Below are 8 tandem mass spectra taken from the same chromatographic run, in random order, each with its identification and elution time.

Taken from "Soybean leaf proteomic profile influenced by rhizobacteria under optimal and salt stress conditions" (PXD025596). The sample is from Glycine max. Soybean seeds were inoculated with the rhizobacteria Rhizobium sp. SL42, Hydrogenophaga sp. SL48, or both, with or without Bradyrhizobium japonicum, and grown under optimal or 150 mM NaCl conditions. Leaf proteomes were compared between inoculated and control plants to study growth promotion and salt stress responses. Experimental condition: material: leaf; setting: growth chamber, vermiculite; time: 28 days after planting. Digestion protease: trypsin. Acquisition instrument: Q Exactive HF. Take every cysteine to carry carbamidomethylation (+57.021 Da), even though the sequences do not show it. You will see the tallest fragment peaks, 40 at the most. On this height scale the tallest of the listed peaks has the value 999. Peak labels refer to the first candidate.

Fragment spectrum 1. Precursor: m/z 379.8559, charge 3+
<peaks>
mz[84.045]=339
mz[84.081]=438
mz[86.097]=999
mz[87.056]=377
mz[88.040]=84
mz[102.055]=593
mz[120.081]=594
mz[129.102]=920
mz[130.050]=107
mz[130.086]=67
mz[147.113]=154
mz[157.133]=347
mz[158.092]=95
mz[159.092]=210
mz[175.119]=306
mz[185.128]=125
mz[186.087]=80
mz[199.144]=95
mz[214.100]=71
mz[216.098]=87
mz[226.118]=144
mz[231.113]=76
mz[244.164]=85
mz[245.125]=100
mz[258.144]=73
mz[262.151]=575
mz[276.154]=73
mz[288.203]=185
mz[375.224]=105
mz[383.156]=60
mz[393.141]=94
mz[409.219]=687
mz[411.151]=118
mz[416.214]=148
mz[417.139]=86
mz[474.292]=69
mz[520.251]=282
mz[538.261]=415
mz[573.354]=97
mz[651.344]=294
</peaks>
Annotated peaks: {"175.119": "y(1) +R", "262.151": "y(2) +S", "409.219": "y(3) +F", "538.261": "y(4) +E", "651.344": "y(5) +L", "158.092": "y(1)-NH3", "245.125": "y(2)-NH3", "520.251": "y(4)-H2O", "87.056": "a(1)", "216.098": "a(2)", "84.045": "E-H2O immonium", "84.081": "K-NH3 immonium", "86.097": "L/I immonium", "88.040": "D immonium", "102.055": "E immonium", "120.081": "F immonium"}
Shortlist:
1) NEDKLEFSR (secure, 99%)
tR = 54.4 min

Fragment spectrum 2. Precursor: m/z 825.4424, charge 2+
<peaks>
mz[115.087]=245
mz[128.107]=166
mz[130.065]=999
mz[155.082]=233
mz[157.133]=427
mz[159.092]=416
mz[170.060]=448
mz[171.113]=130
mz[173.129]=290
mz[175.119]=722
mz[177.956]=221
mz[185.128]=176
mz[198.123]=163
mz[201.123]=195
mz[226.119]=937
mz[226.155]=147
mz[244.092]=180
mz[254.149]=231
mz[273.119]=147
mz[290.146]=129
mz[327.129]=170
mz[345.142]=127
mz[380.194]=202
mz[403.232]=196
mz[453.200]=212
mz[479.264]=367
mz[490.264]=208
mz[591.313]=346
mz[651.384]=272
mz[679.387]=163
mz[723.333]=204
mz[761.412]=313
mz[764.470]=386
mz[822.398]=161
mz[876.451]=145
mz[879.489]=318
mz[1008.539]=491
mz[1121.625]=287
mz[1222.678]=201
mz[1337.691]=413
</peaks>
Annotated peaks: {"175.119": "y(1) +R", "651.384": "y(5)", "764.470": "y(6) +I", "879.489": "y(7) +D", "1008.539": "y(8) +E", "1121.625": "y(9) +L", "1222.678": "y(10) +T", "1337.691": "y(11) +D", "185.128": "b(2) +AI", "157.133": "a(2)", "327.129": "internal QDT-H2O", "345.142": "internal QDT"}
Shortlist:
1) AIQDTLEDISYLLR (secure, 99%)
tR = 133.1 min

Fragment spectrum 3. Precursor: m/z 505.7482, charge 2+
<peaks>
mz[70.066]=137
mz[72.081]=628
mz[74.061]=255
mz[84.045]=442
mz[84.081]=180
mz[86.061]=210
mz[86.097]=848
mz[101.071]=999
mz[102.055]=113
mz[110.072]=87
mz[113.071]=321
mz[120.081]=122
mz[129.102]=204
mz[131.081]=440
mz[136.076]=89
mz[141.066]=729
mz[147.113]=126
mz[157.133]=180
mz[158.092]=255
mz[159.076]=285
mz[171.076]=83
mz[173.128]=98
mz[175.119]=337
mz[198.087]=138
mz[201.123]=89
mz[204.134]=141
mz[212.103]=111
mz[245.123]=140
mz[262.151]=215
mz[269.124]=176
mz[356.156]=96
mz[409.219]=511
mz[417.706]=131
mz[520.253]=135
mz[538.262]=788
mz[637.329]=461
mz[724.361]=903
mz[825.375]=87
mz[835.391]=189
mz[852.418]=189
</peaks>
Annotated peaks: {"175.119": "y(1) +R", "262.151": "y(2) +S", "409.219": "y(3) +F", "538.262": "y(4) +E", "637.329": "y(5) +V", "724.361": "y(6) +S", "852.418": "y(7) +Q", "159.076": "b(2) +GT", "158.092": "y(1)-NH3", "245.123": "y(2)-NH3", "520.253": "y(4)-H2O", "835.391": "y(7)-NH3", "417.706": "y(7)-H2O²⁺", "141.066": "b(2)-H2O", "269.124": "b(3)-H2O", "356.156": "b(4)-H2O", "131.081": "a(2)", "72.081": "V immonium", "74.061": "T immonium", "84.045": "E-H2O immonium", "101.071": "Q immonium", "102.055": "E immonium", "120.081": "F immonium"}
Shortlist:
1) GTQSVEFSR (secure, 99%)
tR = 49.8 min

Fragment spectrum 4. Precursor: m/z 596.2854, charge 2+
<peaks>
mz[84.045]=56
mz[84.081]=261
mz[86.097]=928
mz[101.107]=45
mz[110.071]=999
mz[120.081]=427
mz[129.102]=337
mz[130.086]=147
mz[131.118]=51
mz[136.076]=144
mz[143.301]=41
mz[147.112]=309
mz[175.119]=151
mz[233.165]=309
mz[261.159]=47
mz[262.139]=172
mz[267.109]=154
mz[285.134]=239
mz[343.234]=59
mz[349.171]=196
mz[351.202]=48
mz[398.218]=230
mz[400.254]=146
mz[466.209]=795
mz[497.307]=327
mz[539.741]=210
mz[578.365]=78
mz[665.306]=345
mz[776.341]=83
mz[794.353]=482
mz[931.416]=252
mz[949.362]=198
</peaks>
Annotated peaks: {"147.112": "y(1) +K", "262.139": "y(2) +D", "349.171": "y(3) +S", "665.306": "y(6) +STQ", "794.353": "y(7) +E", "931.416": "y(8) +H", "466.209": "y(8)²⁺", "539.741": "y(9)²⁺ +F", "261.159": "b(2) +IF", "398.218": "b(3) +H", "129.102": "y(1)-H2O", "130.086": "y(1)-NH3", "776.341": "y(7)-H2O", "233.165": "a(2)", "267.109": "internal HE", "285.134": "internal FH", "84.045": "E-H2O immonium", "84.081": "K-NH3 immonium", "86.097": "L/I immonium", "101.107": "K immonium", "110.071": "H immonium", "120.081": "F immonium"}
Shortlist:
1) IFHESTQSDK (secure, 99%)
tR = 35.9 min

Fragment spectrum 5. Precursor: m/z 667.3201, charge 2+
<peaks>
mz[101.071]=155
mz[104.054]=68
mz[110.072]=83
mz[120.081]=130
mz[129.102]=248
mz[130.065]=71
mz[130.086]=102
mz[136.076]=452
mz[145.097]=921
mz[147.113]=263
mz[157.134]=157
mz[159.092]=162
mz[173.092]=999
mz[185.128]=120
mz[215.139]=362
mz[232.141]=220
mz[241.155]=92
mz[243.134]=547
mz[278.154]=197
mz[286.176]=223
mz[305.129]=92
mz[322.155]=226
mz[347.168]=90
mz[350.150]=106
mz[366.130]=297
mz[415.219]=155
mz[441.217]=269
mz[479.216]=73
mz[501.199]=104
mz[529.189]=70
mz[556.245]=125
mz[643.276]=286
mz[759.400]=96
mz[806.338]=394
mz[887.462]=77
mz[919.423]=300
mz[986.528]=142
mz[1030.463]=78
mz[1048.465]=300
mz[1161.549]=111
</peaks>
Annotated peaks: {"147.113": "y(1) +K", "278.154": "y(2) +M", "441.217": "y(3) +Y", "556.245": "y(4) +D", "643.276": "y(5) +S", "806.338": "y(6) +Y", "919.423": "y(7) +I", "1048.465": "y(8) +E", "1161.549": "y(9) +I", "173.092": "b(2) +TA", "286.176": "b(3) +I", "415.219": "b(4) +E", "129.102": "y(1)-H2O", "130.086": "y(1)-NH3", "1030.463": "y(8)-H2O", "145.097": "a(2)", "157.134": "internal AI-CO", "185.128": "internal AI", "215.139": "internal IE-CO", "243.134": "internal IE", "366.130": "internal YSD", "479.216": "internal IYSD", "529.189": "internal YSDY", "104.054": "M immonium", "136.076": "Y immonium"}
Shortlist:
1) TAIEIYSDYMK (secure, 99%)
tR = 93.2 min

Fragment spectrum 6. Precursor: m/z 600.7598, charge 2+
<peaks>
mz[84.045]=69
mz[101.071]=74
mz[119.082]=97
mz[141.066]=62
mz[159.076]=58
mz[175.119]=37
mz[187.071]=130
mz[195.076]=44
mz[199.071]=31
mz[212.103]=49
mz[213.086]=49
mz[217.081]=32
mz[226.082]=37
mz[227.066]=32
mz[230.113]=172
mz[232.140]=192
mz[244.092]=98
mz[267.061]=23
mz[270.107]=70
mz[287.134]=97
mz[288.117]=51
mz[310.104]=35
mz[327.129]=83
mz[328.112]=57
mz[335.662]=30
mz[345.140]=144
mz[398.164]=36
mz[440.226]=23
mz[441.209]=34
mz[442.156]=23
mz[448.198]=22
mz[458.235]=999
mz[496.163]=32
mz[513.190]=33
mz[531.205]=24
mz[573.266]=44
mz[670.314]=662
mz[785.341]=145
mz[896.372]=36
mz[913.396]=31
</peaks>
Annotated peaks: {"175.119": "y(1) +R", "232.140": "y(2) +G", "458.235": "y(4) +PE", "573.266": "y(5) +D", "287.134": "y(5)²⁺", "670.314": "y(6) +P", "335.662": "y(6)²⁺", "785.341": "y(7) +D", "913.396": "y(8) +Q", "187.071": "b(2) +AD", "288.117": "b(3) +T", "531.205": "b(5) +QD", "440.226": "y(4)-H2O", "441.209": "y(4)-NH3", "896.372": "y(8)-NH3", "448.198": "y(8)-H2O²⁺", "270.107": "b(3)-H2O", "398.164": "b(4)-H2O", "513.190": "b(5)-H2O", "159.076": "a(2)", "199.071": "internal DT-H2O", "212.103": "internal TQ-H2O", "213.086": "internal DP", "217.081": "internal DT", "230.113": "internal TQ", "244.092": "internal QD", "327.129": "internal DTQ-H2O", "328.112": "internal DPD", "345.140": "internal DTQ", "84.045": "E-H2O immonium", "101.071": "Q immonium"}
Shortlist:
1) ADTQDPDPEGR (secure, 99%)
tR = 35.9 min

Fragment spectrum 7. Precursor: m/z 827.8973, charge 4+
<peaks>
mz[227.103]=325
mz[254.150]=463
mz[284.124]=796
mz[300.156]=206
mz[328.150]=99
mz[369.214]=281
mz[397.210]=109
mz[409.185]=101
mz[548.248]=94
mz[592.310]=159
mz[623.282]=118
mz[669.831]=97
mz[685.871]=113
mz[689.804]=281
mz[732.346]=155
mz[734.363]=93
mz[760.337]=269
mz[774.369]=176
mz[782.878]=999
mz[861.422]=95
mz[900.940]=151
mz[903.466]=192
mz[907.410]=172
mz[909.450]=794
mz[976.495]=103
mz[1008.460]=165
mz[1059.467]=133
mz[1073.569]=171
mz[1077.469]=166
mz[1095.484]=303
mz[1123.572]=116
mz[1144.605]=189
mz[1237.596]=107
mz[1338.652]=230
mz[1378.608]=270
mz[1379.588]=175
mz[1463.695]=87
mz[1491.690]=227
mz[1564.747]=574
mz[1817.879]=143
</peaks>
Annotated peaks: {"592.310": "y(5)", "976.495": "y(8) +NNR", "1123.572": "y(9) +F", "1237.596": "y(10) +N", "1338.652": "y(11) +T", "669.831": "y(11)²⁺", "734.363": "y(12)²⁺ +E", "1564.747": "y(13) +P", "782.878": "y(13)²⁺", "1817.879": "y(16) +PGV", "909.450": "y(16)²⁺", "409.185": "b(4)", "623.282": "b(6) +VD", "760.337": "b(7) +H", "907.410": "b(8) +F", "1008.460": "b(9) +T", "1095.484": "b(10) +S", "548.248": "b(10)²⁺", "1378.608": "b(13) +PEG", "689.804": "b(13)²⁺", "1491.690": "b(14) +I", "774.369": "y(13)-NH3²⁺", "900.940": "y(16)-NH3²⁺", "1077.469": "b(10)-H2O", "732.346": "a(7)", "1463.695": "a(14)", "227.103": "internal PE", "254.150": "internal PGV", "284.124": "internal PEG", "300.156": "internal EGI", "328.150": "internal PET", "397.210": "internal PEGI"}
Shortlist:
1) VGHDVDHFTSPEGIPGVPETNFNNRPNSFK (secure, 99%)
tR = 95.6 min

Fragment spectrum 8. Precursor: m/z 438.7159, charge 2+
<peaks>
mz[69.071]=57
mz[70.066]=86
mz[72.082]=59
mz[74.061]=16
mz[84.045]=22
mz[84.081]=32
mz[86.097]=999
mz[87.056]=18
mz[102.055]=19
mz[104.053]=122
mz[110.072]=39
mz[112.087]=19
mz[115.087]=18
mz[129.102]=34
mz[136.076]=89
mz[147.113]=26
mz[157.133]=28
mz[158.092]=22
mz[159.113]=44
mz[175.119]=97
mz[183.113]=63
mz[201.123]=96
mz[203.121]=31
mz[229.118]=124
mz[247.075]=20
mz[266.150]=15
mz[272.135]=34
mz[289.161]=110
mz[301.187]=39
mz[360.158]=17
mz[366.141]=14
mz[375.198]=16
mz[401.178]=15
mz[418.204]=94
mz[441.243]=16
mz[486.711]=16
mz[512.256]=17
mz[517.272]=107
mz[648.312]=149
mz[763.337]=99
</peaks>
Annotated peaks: {"175.119": "y(1) +R", "289.161": "y(2) +N", "418.204": "y(3) +E", "517.272": "y(4) +V", "648.312": "y(5) +M", "763.337": "y(6) +D", "229.118": "b(2) +ID", "360.158": "b(3) +M", "158.092": "y(1)-NH3", "272.135": "y(2)-NH3", "401.178": "y(3)-NH3", "201.123": "a(2)", "247.075": "internal DM", "72.082": "V immonium", "84.045": "E-H2O immonium", "86.097": "L/I immonium", "87.056": "N immonium", "102.055": "E immonium", "104.053": "M immonium", "112.087": "R-NH3 immonium"}
Shortlist:
1) IDMVENR (secure, 99%)
tR = 47.1 min